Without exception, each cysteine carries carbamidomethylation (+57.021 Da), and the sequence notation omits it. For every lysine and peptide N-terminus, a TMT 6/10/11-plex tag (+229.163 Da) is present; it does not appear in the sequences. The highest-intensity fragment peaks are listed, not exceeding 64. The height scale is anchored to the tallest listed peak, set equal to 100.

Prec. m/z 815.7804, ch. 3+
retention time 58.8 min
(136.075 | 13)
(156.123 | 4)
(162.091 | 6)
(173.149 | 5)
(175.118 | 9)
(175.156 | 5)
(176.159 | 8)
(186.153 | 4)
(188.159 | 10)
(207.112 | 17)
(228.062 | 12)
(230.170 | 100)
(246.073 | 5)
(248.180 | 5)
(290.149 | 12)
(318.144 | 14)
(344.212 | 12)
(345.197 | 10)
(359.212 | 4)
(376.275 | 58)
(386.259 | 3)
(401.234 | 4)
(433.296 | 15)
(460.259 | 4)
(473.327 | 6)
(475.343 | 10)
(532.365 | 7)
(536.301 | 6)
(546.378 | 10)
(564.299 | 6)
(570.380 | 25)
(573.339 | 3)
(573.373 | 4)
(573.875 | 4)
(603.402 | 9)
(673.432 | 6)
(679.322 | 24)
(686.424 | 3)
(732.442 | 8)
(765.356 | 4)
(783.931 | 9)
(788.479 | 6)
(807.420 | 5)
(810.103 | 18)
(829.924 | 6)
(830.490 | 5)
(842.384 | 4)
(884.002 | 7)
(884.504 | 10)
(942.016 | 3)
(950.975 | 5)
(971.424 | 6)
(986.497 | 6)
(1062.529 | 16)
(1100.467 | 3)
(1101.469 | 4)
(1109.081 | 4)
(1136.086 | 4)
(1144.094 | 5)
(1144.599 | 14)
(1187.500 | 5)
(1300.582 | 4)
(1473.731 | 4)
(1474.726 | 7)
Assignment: NGYDYEESIKNQAVK
How sure: near certain
Precursor error: +1.5 ppm; Backbone bonds with an ion: 13 of 14; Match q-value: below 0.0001; Protein: WD repeat and HMG-box DNA-binding protein 1 (Wdhd1, P59328); Order not shown by the fragments: N11-Q12
Peaks accounted for:
136.08,immonium Y
230.17,cleaved tag
344.21,b1
376.28,y1
401.23,b2
475.34,y2
536.30,a3
546.38,y3
564.30,b3
573.37,y6++
573.88,y6++ isotope
673.43,y8++
679.32,b4
788.48,y5
810.10,parent-NH3+++
842.38,b5
884.00,y11++
884.50,y11++ isotope
971.42,b6
1100.47,b7
1101.47,b7 isotope
1187.50,b8
1300.58,b9

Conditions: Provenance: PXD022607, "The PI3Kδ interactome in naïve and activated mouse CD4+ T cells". The sample comes from Mus musculus. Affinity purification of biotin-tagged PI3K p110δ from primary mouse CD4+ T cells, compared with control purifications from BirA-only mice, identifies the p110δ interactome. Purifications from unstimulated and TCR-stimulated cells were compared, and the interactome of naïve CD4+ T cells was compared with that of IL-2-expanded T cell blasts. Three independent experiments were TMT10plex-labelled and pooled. Experimental condition: material: CD4+ T cell blasts; extract: streptavidin affinity purification; mixed: p110δ-AviTag vs control pull-down, unstimulated vs TCR-stimulated. Proteins were proteolysed with trypsin. Mass spectrometer: Q Exactive Plus. Fragmentation method: HCD.